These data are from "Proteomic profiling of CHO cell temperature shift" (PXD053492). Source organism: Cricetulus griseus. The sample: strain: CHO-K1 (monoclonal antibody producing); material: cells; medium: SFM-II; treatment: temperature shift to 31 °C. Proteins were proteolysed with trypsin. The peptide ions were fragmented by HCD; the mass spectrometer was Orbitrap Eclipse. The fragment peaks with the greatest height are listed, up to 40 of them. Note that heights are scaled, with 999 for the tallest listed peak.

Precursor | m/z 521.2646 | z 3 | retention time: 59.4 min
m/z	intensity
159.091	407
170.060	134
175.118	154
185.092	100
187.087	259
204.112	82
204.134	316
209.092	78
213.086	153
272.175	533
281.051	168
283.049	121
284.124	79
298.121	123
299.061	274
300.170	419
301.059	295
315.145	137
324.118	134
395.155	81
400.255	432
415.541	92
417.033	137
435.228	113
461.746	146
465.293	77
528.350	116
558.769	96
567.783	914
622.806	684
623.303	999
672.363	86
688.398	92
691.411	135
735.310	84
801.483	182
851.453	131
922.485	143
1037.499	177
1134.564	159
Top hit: LWQPDAC[Carbamidomethyl]YKPVGK
Assignment confidence: confident
Modified residues: carbamidomethylation on C7; Precursor error: -2.5 ppm; Share of listed intensity explained: 70%; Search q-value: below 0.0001; Measured neutral mass: 1560.772 Da; Residues whose order the peaks leave open: L1-W2, P10-V11, G12-K13
Fragment ions: 204.134: y2, 400.255: y4, 528.350: y5, 691.411: y6, 851.453: y7, 922.485: y8, 461.746: y8 2+, 1037.499: y9, 1134.564: y10, 567.783: y10 2+, 300.170: b2, 558.769: y10-H2O 2+, 622.806: y11-H2O 2+, 623.303: y11-NH3 2+, 272.175: a2, 185.092: PD-CO internal, 213.086: PD internal, 284.124: PDA internal, 315.145: WQ internal, 735.310: PDAC[Carbamidomethyl]YK internal, 159.091: imm. W